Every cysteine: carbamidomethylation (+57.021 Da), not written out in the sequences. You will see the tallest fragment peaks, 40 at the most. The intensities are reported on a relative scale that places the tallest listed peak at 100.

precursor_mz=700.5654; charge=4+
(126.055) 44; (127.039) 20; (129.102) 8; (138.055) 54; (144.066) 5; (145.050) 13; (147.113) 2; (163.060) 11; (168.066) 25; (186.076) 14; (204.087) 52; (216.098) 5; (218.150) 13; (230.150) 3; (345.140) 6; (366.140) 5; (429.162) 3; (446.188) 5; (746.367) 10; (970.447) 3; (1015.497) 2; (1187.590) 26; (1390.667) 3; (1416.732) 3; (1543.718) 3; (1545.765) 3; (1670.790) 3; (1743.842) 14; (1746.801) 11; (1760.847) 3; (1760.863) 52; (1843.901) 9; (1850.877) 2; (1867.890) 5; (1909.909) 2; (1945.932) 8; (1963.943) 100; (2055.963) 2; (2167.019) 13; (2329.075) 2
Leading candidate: TNETKPSEKPNTTDAK, glycosylated (about 1038 Da of glycan, composition uncertain) (prob. 0.90)
Measured neutral mass: 2798.232 Da
Interpreted peaks:
Y1	1963.943
oxonium HexNAc fragment	138.055
Y0	1760.863
oxonium HexNAc	204.087
y11	1187.590
oxonium HexNAc-2H2O	168.066
oxonium HexNAc-H2O	186.076
Y2	2167.019
y2	218.150
y7	746.367
y1-H2O	129.102
b3	345.140
b2	216.098
b4	446.188
oxonium HexNAc fragment	144.066
oxonium HexHexNAc	366.140
b14	1543.718
TK internal	230.150
y13	1416.732
b4-NH3	429.162
y14	1545.765
b9	1015.497
y1	147.113
Y3	2329.075

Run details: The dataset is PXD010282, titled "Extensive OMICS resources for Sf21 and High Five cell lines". Organisms in this study: Spodoptera frugiperda and Trichoplusia ni. Sample details: strain: Sf21; material: cells; extract: tryptic peptides, high pH reversed-phase prefractionated; method: MaxQuant Andromeda peak list, HCD FTMS. Protease: trypsin. Peaks come from MaxQuant's processed lists, in which most multiply charged fragments are given as 1+.